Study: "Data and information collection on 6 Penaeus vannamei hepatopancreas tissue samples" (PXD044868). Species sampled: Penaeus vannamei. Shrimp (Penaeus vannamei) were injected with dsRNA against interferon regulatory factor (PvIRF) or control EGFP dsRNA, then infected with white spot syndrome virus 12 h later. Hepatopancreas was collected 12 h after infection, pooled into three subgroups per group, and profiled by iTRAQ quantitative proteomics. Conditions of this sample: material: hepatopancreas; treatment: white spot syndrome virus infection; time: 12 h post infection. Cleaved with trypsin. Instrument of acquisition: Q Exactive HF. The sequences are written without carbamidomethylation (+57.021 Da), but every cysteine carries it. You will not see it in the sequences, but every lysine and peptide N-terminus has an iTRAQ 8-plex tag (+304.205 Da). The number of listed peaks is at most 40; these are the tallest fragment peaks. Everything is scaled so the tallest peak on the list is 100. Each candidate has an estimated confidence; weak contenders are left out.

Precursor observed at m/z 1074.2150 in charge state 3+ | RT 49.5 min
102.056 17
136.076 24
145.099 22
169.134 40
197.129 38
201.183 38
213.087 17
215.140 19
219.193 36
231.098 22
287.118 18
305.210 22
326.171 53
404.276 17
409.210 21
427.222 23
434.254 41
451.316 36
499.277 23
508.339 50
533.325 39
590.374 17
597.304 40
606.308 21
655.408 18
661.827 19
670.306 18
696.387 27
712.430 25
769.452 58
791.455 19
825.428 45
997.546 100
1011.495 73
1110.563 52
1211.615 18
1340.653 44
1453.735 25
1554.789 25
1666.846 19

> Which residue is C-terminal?
Residue: lysine (K).

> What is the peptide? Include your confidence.
EVYEGEVTELTPVETENPMGGFGK - 99%

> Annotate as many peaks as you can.
102.056 immonium E, 136.076 immonium Y, 169.134 int. PV-CO, 197.129 int. PV, 213.087 int. TE-H2O, 215.140 int. LT, 231.098 int. TE, 326.171 int. PVE, 427.222 int. TPVE, 434.254 b(1), 451.316 y(1), 499.277 y(7)²⁺, 508.339 y(2), 533.325 b(2), 655.408 y(3), 670.306 int. PVETEN, 696.387 b(3), 712.430 y(4), 769.452 y(5), 825.428 b(4), 997.546 y(7), 1011.495 b(6), 1110.563 b(7), 1211.615 b(8), 1340.653 b(9), 1453.735 b(10), 1554.789 b(11), 1666.846 y(13)

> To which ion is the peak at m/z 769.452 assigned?
m/z 769.452: y(5), the last 5 residues (GGFGK), charge 1+.

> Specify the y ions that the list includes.
y1, y2, y3, y4, y5, y7 and y13.

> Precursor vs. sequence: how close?
The m/z should be 1074.2108 in theory, so the error is +3.9 ppm.

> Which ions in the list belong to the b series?
b1, b2, b3, b4, b6, b7, b8, b9, b10 and b11.